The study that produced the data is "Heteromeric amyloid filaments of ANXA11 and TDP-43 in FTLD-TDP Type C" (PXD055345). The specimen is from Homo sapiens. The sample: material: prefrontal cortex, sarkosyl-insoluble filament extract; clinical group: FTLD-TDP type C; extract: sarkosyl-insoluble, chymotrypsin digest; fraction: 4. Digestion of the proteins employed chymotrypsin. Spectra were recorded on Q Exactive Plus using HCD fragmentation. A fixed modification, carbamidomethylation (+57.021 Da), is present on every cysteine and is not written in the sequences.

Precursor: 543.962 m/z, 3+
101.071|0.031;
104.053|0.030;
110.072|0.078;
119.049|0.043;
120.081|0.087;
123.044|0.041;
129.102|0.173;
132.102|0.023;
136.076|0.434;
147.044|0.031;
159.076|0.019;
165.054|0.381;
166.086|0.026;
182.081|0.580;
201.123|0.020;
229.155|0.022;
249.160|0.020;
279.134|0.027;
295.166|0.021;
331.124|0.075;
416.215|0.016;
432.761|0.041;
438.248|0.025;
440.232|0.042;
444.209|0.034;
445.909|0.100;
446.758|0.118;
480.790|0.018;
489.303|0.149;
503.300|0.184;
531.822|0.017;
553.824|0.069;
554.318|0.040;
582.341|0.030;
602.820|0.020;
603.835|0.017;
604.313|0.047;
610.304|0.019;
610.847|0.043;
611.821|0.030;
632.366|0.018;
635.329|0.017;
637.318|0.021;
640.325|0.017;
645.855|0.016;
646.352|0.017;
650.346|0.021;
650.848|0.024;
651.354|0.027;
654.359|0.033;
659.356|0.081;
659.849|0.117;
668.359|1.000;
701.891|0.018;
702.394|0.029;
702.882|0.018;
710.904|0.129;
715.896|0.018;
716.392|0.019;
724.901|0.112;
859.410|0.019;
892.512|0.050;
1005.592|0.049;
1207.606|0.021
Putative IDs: {"KNLRVGSHITGGDIY": "high"}
Elemental formula: C71H116N22O22 | Theoretical neutral mass: 1628.8635 Da | Explained intensity: 61% | Bonds covered: 7 of 14 | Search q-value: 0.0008 | Protein: V-type proton ATPase catalytic subunit A (ATP6V1A, P38606) | Position in protein: 139-153 | Species: Homo sapiens | Measured neutral mass: 1628.864 Da | Specificity: one end was not made by the enzyme | Order taken from the database: K1-H8
Peak identities: y1 = 182.081 | y2 = 295.166 | b8 = 892.512 | b8^2 = 446.758 | b9 = 1005.592 | b9^2 = 503.300 | b10^2 = 553.824 | b11^2 = 582.341 | b12^2 = 610.847 | b13^2 = 668.359 | b14^2 = 724.901 | b8-NH3^2 = 438.248 | b13-H2O^2 = 659.356 | b13-NH3^2 = 659.849 | b14-H2O^2 = 715.896 | b14-NH3^2 = 716.392 | int. TG = 159.076 | int. TGGD = 331.124 | H immonium = 110.072 | Y immonium = 136.076